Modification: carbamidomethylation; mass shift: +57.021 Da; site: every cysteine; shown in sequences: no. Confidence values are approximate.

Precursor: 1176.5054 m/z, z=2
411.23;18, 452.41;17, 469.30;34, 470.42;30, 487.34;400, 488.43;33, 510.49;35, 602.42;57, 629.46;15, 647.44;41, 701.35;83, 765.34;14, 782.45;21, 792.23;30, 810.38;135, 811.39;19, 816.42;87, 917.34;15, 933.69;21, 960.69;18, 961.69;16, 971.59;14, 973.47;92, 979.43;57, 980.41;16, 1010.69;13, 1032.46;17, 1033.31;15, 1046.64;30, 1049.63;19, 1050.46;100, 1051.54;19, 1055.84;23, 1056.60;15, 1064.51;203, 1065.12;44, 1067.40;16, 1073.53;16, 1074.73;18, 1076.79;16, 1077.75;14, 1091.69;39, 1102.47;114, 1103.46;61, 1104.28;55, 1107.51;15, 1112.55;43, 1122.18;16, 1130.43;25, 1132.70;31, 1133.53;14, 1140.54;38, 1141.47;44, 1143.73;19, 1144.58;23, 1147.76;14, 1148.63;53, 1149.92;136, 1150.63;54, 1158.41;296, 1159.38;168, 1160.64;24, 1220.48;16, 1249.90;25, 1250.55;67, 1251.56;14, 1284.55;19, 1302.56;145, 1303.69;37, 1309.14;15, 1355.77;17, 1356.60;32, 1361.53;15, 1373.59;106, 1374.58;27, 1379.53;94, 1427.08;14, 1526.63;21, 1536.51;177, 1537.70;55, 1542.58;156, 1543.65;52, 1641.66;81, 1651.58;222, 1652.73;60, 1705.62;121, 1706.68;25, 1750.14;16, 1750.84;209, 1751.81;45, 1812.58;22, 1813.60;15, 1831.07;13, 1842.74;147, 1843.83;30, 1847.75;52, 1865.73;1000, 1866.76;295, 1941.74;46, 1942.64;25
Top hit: SHGEVHYYEAEAYDVDPENK
ID confidence: almost certain
Modified residues: none; Matched intensity: 72%; Cleavages seen: 13 of 19; Source protein: External NADH-ubiquinone oxidoreductase 1, mitochondrial (NDE1, P40215); Position in protein: 177-196; Observed mass: 2350.996 Da
Fragment ions: 469.30 = y4-H2O, 487.34 = y4, 488.43 = y4 iso1, 602.42 = y5, 647.44 = b6, 701.35 = y6, 782.45 = a7, 792.23 = b7-H2O, 810.38 = b7, 811.39 = b7 iso1, 816.42 = y7, 973.47 = b8, 979.43 = y8, 980.41 = y8 iso1, 1050.46 = y9, 1051.54 = y9 iso1, 1064.51 = y18(2+), 1102.47 = b9, 1103.46 = b9 iso1, 1250.55 = y11, 1251.56 = y11 iso1, 1284.55 = b11-H2O, 1302.56 = b11, 1303.69 = b11 iso1, 1373.59 = b12, 1374.58 = b12 iso1, 1379.53 = y12, 1536.51 = b13, 1537.70 = b13 iso1, 1542.58 = y13, 1543.65 = y13 iso1, 1651.58 = b14, 1652.73 = b14 iso1, 1705.62 = y14, 1706.68 = y14 iso1, 1750.84 = b15, 1751.81 = b15 iso1, 1842.74 = y15, 1843.83 = y15 iso1, 1847.75 = b16-H2O, 1865.73 = b16, 1866.76 = b16 iso1, 1941.74 = y16, 1942.64 = y16 iso1

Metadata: The sample was taken from Saccharomyces cerevisiae. The study seeks yeast proteins whose older copies are preferentially retained by mother cells at division, which may contribute to replicative aging. Virgin G1 cells were grown through one synchronized cycle while newly synthesized proteins were labelled with stable-isotope amino acids; mother and daughter cells were then separated and their proteomes analysed in three datasets, each fractionated. The sample: run type: fraction series; material: daughter cells; time: one synchronized cell cycle from virgin G1 cells; fraction: 4. Digestion of the proteins employed trypsin. Mass spectrometer: LTQ Orbitrap. Fragment masses are of low resolution, good to about 0.5 m/z.